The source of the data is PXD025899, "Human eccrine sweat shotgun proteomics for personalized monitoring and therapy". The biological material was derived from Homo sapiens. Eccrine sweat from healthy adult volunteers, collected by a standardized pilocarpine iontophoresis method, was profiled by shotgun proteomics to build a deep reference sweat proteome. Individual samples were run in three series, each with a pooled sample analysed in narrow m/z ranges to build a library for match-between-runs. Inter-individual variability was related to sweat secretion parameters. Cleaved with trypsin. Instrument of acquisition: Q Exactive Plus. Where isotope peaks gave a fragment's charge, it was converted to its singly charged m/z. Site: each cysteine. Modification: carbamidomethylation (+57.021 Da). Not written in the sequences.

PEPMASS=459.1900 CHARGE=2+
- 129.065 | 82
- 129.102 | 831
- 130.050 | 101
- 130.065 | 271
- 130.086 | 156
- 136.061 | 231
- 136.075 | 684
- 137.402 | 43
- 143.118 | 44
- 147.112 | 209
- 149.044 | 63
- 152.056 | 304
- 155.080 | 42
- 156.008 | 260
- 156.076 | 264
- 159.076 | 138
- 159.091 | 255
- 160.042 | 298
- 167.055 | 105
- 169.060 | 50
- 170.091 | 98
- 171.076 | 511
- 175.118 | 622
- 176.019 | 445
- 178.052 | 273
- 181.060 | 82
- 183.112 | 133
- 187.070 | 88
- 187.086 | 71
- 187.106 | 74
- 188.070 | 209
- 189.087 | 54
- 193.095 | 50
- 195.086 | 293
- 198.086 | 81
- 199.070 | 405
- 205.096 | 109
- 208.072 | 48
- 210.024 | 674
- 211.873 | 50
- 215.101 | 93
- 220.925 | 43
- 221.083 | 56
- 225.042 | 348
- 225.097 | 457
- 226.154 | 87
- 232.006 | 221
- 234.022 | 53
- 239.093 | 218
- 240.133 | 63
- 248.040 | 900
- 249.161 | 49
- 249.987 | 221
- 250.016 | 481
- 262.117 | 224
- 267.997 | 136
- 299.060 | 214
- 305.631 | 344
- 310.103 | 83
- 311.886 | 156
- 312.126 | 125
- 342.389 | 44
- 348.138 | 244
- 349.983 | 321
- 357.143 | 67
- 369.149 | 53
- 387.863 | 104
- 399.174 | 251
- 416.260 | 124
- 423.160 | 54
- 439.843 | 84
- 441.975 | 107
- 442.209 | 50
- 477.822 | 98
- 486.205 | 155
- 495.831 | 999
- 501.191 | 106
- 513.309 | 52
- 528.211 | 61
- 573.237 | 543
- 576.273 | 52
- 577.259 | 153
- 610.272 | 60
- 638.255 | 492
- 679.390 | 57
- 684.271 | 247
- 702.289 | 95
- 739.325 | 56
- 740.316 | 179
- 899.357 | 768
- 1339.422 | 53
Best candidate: QSESSHGW - 0.99
PTMs: none
Mass error: -2.2 ppm
Intensity explained: 14%
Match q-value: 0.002
Protein: Filaggrin (FLG, P20930)
Taxon: Homo sapiens
Observed mass: 916.365 Da
Order not shown by the fragments: Q1-E3
Fragment ions: 205.096 y1; 262.117 y2; 399.174 y3; 486.205 y4; 573.237 y5; 357.143 b7++; 187.086 y1-H2O; 684.271 y6-H2O; 198.086 b2-H2O; 199.070 b2-NH3; 501.191 b5-H2O; 348.138 b7-H2O++; 159.091 Imm-W